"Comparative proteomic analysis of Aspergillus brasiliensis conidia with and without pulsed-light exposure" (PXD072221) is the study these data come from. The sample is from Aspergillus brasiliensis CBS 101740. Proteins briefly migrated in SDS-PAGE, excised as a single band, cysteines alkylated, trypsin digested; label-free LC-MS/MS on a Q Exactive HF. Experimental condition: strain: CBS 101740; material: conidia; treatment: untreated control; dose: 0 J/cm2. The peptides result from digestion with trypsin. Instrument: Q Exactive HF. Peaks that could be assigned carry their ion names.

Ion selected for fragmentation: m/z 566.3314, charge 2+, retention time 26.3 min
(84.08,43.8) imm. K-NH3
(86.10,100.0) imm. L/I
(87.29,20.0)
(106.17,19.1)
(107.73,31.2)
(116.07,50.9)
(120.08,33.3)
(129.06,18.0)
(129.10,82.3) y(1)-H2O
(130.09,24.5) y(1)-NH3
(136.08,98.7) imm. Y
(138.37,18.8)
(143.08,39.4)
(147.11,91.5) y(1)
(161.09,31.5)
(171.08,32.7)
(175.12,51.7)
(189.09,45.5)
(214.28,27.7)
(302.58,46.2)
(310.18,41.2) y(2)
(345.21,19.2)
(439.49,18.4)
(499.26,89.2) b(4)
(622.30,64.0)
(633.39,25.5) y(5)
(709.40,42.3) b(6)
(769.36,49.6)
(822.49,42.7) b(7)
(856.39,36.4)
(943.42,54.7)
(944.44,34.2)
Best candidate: RQVDPLLYK (confidence 95%)
Chemical formula: C52H86N14O14
Calculated mass: 1130.6448 Da
Intensity explained: 48%
Bond coverage: 4 of 8
Protein match: Mitochondrial thiamine pyrophosphate carrier 1 (ASPBRDRAFT_143710, A0A1L9UVA5)
Protein's organism: Aspergillus brasiliensis
Observed mass: 1130.648 Da
Residues whose order the peaks leave open: R1-D4, P5-L6